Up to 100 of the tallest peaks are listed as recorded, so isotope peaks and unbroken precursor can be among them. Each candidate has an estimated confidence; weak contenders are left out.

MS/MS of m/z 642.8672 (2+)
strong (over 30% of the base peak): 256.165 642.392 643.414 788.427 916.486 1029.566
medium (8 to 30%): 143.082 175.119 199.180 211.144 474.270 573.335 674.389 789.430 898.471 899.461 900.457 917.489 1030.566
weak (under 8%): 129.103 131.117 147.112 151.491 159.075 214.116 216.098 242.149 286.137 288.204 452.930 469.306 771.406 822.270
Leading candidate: AAIIQNTVEVAR [confident]
Share of listed intensity explained: 64%; Cleavages seen: 8 of 11
Assigned peaks: 143.082 (b2); 175.119 (y1); 216.098 (int NT); 242.149 (int IQ); 256.165 (b3); 474.270 (y4); 573.335 (y5); 674.389 (y6); 771.406 (y7-NH3); 788.427 (y7); 789.430 (y7 M+1); 898.471 (y8-H2O); 899.461 (y8-NH3); 916.486 (y8); 917.489 (y8 M+1); 1029.566 (y9); 1030.566 (y9 M+1)

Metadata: Enzyme used for proteolysis: trypsin. Which instrument and fragmentation? Q Exactive HF and HCD.